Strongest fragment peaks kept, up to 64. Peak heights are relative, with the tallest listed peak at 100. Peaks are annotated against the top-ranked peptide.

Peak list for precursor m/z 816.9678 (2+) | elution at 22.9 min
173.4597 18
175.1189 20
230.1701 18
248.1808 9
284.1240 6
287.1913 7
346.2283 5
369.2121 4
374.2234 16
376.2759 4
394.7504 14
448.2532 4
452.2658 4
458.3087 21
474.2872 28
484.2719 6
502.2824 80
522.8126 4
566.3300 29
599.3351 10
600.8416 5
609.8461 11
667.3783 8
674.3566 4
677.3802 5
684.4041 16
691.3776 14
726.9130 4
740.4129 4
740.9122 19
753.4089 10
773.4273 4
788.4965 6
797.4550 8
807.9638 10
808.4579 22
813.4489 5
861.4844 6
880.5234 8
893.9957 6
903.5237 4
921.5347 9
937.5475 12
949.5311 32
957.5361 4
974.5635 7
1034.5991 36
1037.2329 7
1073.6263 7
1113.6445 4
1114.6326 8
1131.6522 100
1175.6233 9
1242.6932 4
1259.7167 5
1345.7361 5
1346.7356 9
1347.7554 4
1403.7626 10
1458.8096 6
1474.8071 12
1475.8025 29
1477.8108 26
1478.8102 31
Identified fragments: 175.1189 is y(1) +R, 458.3087 is y(4) +GLI, 684.4041 is y(6) +PE, 880.5234 is y(8) +PV, 937.5475 is y(9) +G, 1034.5991 is y(10) +P, 1131.6522 is y(11) +P, 566.3300 is y(11)++, 1259.7167 is y(12) +Q, 1346.7356 is y(13) +S, 287.1913 is b(1) +[+229.1629]-G, 374.2234 is b(2) +S, 502.2824 is b(3) +Q, 599.3351 is b(4) +P, 753.4089 is b(6) +PG, 949.5311 is b(8) +PV, 1175.6233 is b(10) +PE, 1345.7361 is b(12) +GL, 1458.8096 is b(13) +I, 667.3783 is y(6)-NH3, 1113.6445 is y(11)-H2O, 1114.6326 is y(11)-NH3, 1242.6932 is y(12)-NH3, 484.2719 is b(3)-H2O, 346.2283 is a(2), 474.2872 is a(3), 921.5347 is a(8), 807.9638 is parent-H2O++, 808.4579 is parent-NH3++, 284.1240 is int. PEG, 448.2532 is int. PPGPV, 230.1701 is intact tag
Sequence: [+229.1629]-GSQPPGPVPEGLIR - firm, 99%
Formula: C70[13C]4H122N19[15N]O21
Calculated mass: 1631.9198 Da
Mass error: +0.8 ppm
Explained intensity: 65%
From protein: Glutathione S-transferase omega-2 (GSTO2, Q9H4Y5)
Location: 12-25
Stretches of unproven order: P7-V8, P9-E10, G11-L12

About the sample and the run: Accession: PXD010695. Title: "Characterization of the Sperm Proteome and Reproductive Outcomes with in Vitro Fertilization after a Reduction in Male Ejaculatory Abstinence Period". In terms of species, the sample is from Homo sapiens. Recorded for this sample: material: sperm from semen; clinical group: normal. Proteins were subjected to digestion with trypsin. Mass spectrometer: Orbitrap Fusion. Fragmentation method: HCD.